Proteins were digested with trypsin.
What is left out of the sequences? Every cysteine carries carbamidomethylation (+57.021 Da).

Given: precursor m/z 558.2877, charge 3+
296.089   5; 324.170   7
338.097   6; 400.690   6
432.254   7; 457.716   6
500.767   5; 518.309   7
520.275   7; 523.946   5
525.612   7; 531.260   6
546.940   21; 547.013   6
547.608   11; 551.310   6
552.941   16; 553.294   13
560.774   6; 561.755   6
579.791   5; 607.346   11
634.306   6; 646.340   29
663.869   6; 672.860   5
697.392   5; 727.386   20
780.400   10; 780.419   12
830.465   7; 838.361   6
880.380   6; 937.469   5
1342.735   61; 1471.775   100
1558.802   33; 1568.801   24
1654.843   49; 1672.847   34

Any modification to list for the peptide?
No, nothing to report.

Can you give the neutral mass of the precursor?
Using (m/z − 1.00728) × 3, the mass is 1671.841 Da.

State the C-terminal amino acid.
Lysine (K).

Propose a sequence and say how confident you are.
* NSEELRGGAIEQLEK: confident

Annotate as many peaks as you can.
457.716 b9^2+; 520.275 y14^3+; 607.346 y11^2+; 634.306 b12-NH3^2+; 646.340 y5; 727.386 y13-H2O^2+; 830.465 y7; 1342.735 y12; 1471.775 y13; 1558.802 y14; 1672.847 precursor